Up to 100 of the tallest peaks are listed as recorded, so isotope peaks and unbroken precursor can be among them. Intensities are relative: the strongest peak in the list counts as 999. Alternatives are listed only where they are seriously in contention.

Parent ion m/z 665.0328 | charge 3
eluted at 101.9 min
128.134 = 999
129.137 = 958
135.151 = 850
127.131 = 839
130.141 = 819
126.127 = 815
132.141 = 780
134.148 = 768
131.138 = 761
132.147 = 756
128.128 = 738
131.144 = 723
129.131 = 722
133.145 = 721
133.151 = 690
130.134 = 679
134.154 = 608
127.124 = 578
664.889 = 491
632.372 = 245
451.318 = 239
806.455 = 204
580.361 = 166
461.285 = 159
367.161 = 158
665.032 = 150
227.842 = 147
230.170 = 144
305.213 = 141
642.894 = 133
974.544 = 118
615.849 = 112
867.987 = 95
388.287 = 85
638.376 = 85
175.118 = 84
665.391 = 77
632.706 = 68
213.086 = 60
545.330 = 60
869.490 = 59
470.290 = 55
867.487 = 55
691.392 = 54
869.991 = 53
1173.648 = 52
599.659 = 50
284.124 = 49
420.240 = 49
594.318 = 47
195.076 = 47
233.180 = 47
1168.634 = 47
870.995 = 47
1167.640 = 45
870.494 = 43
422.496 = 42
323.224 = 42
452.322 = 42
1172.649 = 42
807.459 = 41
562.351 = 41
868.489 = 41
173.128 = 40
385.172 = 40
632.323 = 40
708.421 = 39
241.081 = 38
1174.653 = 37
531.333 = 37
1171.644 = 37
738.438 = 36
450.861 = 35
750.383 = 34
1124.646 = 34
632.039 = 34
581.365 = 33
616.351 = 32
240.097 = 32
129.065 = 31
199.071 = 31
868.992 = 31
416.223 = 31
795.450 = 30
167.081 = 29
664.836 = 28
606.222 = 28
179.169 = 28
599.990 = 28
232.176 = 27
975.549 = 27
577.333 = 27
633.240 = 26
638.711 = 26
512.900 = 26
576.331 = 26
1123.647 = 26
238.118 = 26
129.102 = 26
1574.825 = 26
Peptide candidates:
#1 [+304.2071]-DK[+304.2071]S[+79.9663]PAPEEK[+304.2071] - firm, 99%
Calculated mass: 1992.0751 Da
Share of listed intensity explained: 82%
Source protein: Serine/threonine-protein kinase MRCK gamma (CDC42BPG, Q6DT37)
Protein's organism: Homo sapiens
Neutral mass: 1992.077 Da
Fragment annotation: y1 451.318 | y2 580.361 | y4 806.455 | y6 974.544 | b1 420.240 | b5(2+) 594.318 | y2-18 562.351 | y3-18 691.392 | y8-98(2+) 738.438 | b3-98(2+) 461.285 | b5-98(2+) 545.330 | precursor-98(3+) 632.372 | precursor(3+) 665.032 | cleaved tag 305.213 | tag reporter 126.127 | tag reporter 127.124 | tag reporter 127.131 | tag reporter 128.128 | tag reporter 128.134 | tag reporter 129.131 | tag reporter 129.137 | tag reporter 130.134 | tag reporter 130.141 | tag reporter 131.138 | tag reporter 131.144 | tag reporter 132.141 | tag reporter 132.147 | tag reporter 133.145 | tag reporter 133.151 | tag reporter 134.148 | tag reporter 134.154 | tag reporter 135.151 | y1 M+1 452.322 | y2 M+1 581.365 | precursor-98(3+) M+1 632.706 | y4 M+1 807.459 | y6 M+1 975.549

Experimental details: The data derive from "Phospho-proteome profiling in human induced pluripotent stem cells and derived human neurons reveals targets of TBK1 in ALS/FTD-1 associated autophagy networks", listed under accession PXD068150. Sample origin: Homo sapiens. Sample details: method: TMTpro 18-plex, Orbitrap HCD MS2. Protease for the digest: trypsin. Fragmentation: HCD.